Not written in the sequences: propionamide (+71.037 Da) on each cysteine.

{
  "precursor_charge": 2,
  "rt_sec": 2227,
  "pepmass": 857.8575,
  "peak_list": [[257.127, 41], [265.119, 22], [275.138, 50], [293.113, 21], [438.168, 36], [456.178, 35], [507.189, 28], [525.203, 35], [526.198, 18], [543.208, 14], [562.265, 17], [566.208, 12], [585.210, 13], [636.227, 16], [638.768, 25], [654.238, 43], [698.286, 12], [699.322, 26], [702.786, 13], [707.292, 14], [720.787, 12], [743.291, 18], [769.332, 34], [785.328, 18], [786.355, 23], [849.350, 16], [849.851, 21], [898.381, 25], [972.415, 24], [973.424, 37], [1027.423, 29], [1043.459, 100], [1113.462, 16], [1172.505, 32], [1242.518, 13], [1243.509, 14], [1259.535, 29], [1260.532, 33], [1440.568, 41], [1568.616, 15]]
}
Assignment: EYYSEADASHCIQQ
Assignment confidence: near certain, 99%
Other contenders: none found
Calculated mass: 1713.6941 Da | Error: +3.7 ppm | Explained intensity: 73% | Cleavages seen: 10 of 13 | Observed mass: 1713.700 Da | Stretches of unproven order: E1-Y2, D7-A8, C11-I12
Peak labels:
y2-H2O 257.127
a2 265.119
y2 275.138
b2 293.113
b3-H2O 438.168
b3 456.178
b4-H2O 525.203
b4 543.208
y4 562.265
b5-H2O 654.238
y5 699.322
y12-H2O^2 702.786
b12^2 720.787
b6 743.291
y6-NH3 769.332
y6 786.355
prec-NH3^2 849.350
prec-NH3^2 isotope 849.851
y8 972.415
y9 1043.459
y10 1172.505
y11-NH3 1242.518
y11 1259.535
y11 isotope 1260.532
b12 1440.568
b13 1568.616

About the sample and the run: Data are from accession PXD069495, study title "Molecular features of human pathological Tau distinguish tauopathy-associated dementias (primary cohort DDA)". Sample from Homo sapiens. Conditions of this sample: material: cerebral cortex; clinical group: chronic traumatic encephalopathy; extract: sarkosyl-insoluble fraction. The proteins underwent trypsin digestion. MS instrument: timsTOF Pro.